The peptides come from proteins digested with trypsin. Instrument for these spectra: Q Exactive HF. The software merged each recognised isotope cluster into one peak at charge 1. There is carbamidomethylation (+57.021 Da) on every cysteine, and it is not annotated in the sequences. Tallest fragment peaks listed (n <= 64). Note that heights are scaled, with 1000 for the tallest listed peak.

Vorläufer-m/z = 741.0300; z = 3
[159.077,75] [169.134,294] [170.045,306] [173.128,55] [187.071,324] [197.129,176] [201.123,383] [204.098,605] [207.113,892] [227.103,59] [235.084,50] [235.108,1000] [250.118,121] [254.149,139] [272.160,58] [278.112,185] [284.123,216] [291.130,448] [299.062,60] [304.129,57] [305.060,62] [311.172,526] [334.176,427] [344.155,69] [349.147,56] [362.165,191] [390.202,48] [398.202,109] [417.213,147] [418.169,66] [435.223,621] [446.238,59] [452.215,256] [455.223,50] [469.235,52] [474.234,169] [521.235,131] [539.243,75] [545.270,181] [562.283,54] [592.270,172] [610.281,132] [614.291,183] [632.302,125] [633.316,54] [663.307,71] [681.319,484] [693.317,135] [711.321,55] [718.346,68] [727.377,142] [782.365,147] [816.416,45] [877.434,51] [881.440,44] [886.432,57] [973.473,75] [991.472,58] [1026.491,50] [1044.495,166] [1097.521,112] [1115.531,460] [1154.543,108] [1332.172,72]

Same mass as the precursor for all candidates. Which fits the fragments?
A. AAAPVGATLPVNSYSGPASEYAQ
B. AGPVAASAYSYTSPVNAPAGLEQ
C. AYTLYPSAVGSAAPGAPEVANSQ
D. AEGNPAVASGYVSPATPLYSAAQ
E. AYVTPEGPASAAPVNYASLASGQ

The answer is E.

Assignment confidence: 99%
Annotated peaks: 235.108: b2, 207.113: a2, 435.223: b4, 204.098: y2, 311.172: internal PVN, 1115.531: b12, 291.130: y3, 334.176: b3, 201.123: internal VT, 187.071: y2-NH3, 169.134: internal PV-CO, 452.215: internal PEGPA, 284.123: internal PEG, 362.165: y4, 278.112: internal NY, 545.270: internal PVNYA, 197.129: internal PV, 474.234: internal PVNY, 1044.495: b11, 417.213: b4-H2O, 254.149: internal ASL-H2O, 632.302: internal PVNYAS, 250.118: internal NY-CO, 1097.521: b12-H2O, 398.202: internal PASAA, 539.243: internal PEGPAS, 159.077: internal AS, 973.473: b10, 344.155: y4-H2O, 718.346: b7, 227.103: internal PE, 272.160: internal ASL, 886.432: b9, 173.128: internal VT-CO, 562.283: y6, 633.316: y7, 1026.491: b11-H2O